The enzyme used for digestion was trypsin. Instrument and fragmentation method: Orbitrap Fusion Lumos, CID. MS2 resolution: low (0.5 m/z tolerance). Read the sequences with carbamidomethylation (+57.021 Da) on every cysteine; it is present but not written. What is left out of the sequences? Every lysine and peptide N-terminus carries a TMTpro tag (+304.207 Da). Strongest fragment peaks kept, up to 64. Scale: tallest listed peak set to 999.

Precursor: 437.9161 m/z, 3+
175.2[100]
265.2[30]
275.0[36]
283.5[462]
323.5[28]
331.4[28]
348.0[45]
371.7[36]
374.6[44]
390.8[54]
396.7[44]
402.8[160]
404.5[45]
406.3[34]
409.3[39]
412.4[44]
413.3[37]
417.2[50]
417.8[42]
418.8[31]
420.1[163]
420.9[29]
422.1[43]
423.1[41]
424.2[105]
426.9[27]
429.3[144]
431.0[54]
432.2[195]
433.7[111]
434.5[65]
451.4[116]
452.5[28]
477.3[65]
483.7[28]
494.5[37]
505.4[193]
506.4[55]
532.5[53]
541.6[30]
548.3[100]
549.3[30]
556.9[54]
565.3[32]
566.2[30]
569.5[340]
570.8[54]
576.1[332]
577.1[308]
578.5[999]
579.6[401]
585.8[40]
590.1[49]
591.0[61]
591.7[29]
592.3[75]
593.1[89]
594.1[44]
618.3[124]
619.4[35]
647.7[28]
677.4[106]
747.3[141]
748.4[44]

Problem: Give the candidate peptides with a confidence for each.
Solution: EALEAYRR
How sure: 99%
Alternatives: none

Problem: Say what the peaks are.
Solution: 175.2 y1+, 331.4 y2+, 494.5 y3+, 565.3 y4+, 283.5 y4++, 505.4 b2+, 618.3 b3+, 747.3 b4+, 569.5 b7++, 548.3 y4-NH3+, 677.4 y5-NH3+, 406.3 a1+, 432.2 p-H2O+++, 506.4 b2+ M+1, 549.3 y4-NH3+ M+1, 619.4 b3+ M+1, 748.4 b4+ M+1

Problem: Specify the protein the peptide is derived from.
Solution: DNA polymerase epsilon subunit 3 (POLE3, Q9NRF9), residues 87 to 94.

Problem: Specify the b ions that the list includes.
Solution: b2, b3, b4 and b7.